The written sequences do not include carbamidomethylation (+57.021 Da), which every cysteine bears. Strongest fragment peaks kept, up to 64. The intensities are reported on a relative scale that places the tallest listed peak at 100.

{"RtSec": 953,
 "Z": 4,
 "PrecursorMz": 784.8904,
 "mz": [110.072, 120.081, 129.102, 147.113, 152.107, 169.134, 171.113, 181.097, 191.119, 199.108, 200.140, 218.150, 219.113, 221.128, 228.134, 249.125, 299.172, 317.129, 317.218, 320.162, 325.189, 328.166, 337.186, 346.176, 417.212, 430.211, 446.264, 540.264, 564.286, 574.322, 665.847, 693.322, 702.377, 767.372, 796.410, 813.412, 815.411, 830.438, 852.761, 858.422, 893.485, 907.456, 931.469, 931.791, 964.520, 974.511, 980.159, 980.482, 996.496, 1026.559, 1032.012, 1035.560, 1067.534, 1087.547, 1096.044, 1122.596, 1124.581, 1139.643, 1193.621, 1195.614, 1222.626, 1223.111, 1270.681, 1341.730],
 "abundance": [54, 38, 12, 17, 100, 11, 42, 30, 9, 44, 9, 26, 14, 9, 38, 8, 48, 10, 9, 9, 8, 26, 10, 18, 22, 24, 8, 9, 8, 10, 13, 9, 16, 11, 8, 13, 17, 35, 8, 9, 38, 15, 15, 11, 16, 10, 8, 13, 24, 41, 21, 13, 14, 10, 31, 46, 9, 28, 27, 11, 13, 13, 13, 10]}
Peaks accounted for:
- 893.485: y8
- 964.520: y9 +A
- 1035.560: y10 +A
- 1122.596: y11 +S
- 1193.621: y12 +A
- 665.847: y13^2 +H
- 996.496: y20^2
- 1032.012: y21^2 +A
- 1067.534: y22^2 +A
- 1096.044: y23^2 +G
- 796.410: y24^3 +K[Crotonyl]
- 1222.626: y25^2 +G
- 815.411: y25^3
- 858.422: y26^3 +E
- 907.456: y27^3 +F
- 980.159: y29^3 +FA
- 199.108: b2 +PT
- 346.176: b3 +F
- 417.212: b4 +A
- 564.286: b5 +F
- 693.322: b6 +E
- 931.791: b28^3
- 181.097: b2-H2O
- 328.166: b3-H2O
- 171.113: a2
- 191.119: internal FA-CO
- 219.113: internal FA
- 221.128: internal TF-CO
- 249.125: internal TF
- 320.162: internal TFA
- 325.189: internal K[Crotonyl]GA
- 110.072: imm(H)
- 120.081: imm(F)
Top candidate: PTFAFEGK[Crotonyl]GAAGGHTATHHASAAPARPQPVE
Assignment confidence: probable
Elemental formula: C139H206N42O42; Precursor error: +1.6 ppm; Share of listed intensity explained: 53%; Bonds covered: 17 of 30; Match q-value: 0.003; From protein: Ribonuclease E (rne, P21513); Location: 1031-1061; Species: Escherichia coli; Observed mass: 3135.532 Da

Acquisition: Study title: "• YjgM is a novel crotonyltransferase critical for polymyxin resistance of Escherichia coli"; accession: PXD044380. The sample under study is from Escherichia coli. The study asks whether lysine crotonylation occurs in Escherichia coli and how the crotonyltransferase YjgM affects polymyxin resistance through crotonylation of PmrA. Crotonylated peptides were enriched from whole-cell protein digests and analysed by LC-MS/MS. Only one wild-type run is deposited here. Sample details: material: whole-cell protein; genotype: wild type; extract: crotonyl-lysine peptide enrichment. Digest: trypsin. Acquisition details: instrument Q Exactive, fragmentation HCD.